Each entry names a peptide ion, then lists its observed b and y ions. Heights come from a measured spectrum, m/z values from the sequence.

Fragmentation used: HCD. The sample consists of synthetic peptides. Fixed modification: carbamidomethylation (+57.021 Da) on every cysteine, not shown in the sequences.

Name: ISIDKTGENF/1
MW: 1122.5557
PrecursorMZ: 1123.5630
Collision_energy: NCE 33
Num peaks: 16
166.086 44 y1
201.123 785 b2
280.129 167 y2
314.207 50 b3
429.234 742 b4
466.193 33 y4
557.329 382 b5
567.241 99 y5
658.377 999 b6
695.336 659 y6
715.398 204 b7
810.363 415 y7
844.441 353 b8
923.447 118 y8
958.484 197 b9
1010.479 132 y9

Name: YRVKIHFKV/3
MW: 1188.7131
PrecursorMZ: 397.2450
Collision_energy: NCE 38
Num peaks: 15
118.086 477 y1
246.181 225 y2
265.658 70 y4 2+
320.172 639 b2
330.713 64 b5 2+
386.247 84 y6 2+
393.250 82 y3
399.243 999 b6 2+
419.240 128 b3
472.777 148 b7 2+
530.309 169 y4
547.335 892 b4
643.393 129 y5
660.419 136 b5
797.478 174 b6

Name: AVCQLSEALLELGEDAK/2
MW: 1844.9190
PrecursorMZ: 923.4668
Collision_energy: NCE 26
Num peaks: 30
147.113 32 y1
171.113 48 b2
218.150 59 y2
331.143 185 b3
333.177 89 y3
459.202 179 b4
462.219 80 y4
519.241 357 y5
572.286 321 b5
632.325 303 y6
659.318 71 b6
758.399 12 y14 2+
761.368 425 y7
788.361 82 b7
838.414 420 y15 2+
859.398 162 b8
874.452 455 y8
887.948 9 y16 2+
972.482 193 b9
987.536 342 y9
1058.573 428 y10
1085.566 107 b10
1187.615 286 y11
1214.609 106 b11
1274.647 999 y12
1327.693 57 b12
1384.714 23 b13
1387.731 383 y13
1515.790 175 y14
1675.821 61 y15

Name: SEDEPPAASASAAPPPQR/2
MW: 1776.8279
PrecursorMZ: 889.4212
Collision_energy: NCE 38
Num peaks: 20
175.119 120 y1
217.082 197 b2
332.109 173 b3
400.230 88 y3
461.151 23 b4
497.283 230 y4
594.336 999 y5
610.823 37 y13 2+
659.349 355 y14 2+
665.373 232 y6
726.294 25 b7
736.410 142 y7
797.331 28 b8
823.442 299 y8
894.479 185 y9
981.511 411 y10
1052.548 277 y11
1123.585 177 y12
1220.638 443 y13
1317.691 245 y14

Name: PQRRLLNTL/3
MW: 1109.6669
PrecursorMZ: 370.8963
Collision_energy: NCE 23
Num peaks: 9
132.102 183 y1
233.150 55 y2
269.664 11 b4 2+
326.206 10 b5 2+
382.748 63 b6 2+
439.770 841 b7 2+
460.277 36 y4
490.293 999 b8 2+
507.314 9 y8 2+

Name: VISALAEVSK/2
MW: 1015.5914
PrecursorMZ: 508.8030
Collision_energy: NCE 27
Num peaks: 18
147.113 13 y1
213.160 268 b2
234.145 22 y2
300.192 29 b3
323.692 6 y6 2+
333.213 30 y3
359.211 2 y7 2+
371.229 20 b4
402.727 9 y8 2+
459.269 16 y9 2+
462.256 24 y4
484.313 4 b5
533.293 86 y5
646.377 92 y6
684.393 2 b7
717.414 85 y7
804.446 999 y8
917.530 52 y9

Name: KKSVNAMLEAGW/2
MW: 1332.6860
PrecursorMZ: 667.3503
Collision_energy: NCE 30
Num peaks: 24
205.097 789 y1
257.197 72 b2
262.119 999 y2
333.156 213 y3
344.229 15 b3
380.213 42 b7 2+
436.755 49 b8 2+
443.298 56 b4
462.198 72 y4
501.276 149 b9 2+
536.795 121 b10 2+
557.341 46 b5
565.305 118 b11 2+
575.282 51 y5
628.378 95 b6
706.323 21 y6
759.418 163 b7
777.360 5 y7
872.502 192 b8
891.403 5 y8
1001.545 309 b9
1072.582 302 b10
1129.603 315 b11
1205.598 10 y11

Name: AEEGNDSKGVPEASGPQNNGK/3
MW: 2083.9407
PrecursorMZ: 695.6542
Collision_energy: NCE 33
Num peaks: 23
147.113 80 y1
201.087 893 b2
204.134 139 y2
318.177 129 y3
329.169 280 y6 2+
330.130 95 b3
357.680 159 y7 2+
387.151 69 b4
401.196 61 y8 2+
432.220 225 y4
549.762 874 y11 2+
616.221 65 b6
657.331 370 y6
714.353 522 y7
801.385 663 y8
872.422 638 y9
878.416 193 y18 2+
888.369 336 b9
942.938 304 y19 2+
987.438 684 b10
1001.465 259 y10
1098.517 999 y11
1254.607 92 y13